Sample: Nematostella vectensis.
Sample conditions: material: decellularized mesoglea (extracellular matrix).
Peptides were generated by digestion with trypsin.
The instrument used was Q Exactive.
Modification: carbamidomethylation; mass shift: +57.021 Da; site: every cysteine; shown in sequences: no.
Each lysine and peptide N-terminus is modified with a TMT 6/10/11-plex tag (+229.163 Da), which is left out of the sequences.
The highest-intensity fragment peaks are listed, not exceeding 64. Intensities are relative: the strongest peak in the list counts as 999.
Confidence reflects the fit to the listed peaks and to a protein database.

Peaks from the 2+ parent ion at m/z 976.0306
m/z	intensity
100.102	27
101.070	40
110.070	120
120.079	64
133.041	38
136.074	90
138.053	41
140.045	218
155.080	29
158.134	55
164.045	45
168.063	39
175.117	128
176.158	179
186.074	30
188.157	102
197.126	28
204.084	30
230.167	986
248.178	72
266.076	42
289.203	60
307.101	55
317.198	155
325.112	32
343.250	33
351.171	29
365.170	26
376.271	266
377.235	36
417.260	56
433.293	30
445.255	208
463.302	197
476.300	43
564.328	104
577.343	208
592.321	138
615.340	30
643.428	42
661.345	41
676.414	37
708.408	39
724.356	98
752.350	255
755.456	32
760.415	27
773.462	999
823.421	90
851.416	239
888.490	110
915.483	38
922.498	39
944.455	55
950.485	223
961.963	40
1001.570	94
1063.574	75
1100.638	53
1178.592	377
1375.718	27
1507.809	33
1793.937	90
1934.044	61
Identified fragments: 376.27 y1; 463.30 y2; 577.34 y3; 676.41 y4; 773.46 y5; 888.49 y6; 1001.57 y7; 1100.64 y8; 317.20 b1; 445.26 b2; 592.32 b3; 752.35 b4; 851.42 b5; 950.49 b6; 1063.57 b7; 1178.59 b8; 755.46 y5-H2O; 289.20 a1; 417.26 a2; 564.33 a3; 724.36 a4; 823.42 a5; 197.13 int PV; 101.07 imm(Q); 120.08 imm(F); 133.04 imm(C(cam)); 230.17 whole tag
Top hit: SQFCVVLDPVNSK - 99%
Formula: C81[13C]8H145N19[15N]2O25S
Calculated mass: 1950.0650 Da
Error: -9.4 ppm
Bond coverage: 12 of 12
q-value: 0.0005
Neutral mass: 1950.047 Da
Residues the ladder does not order: none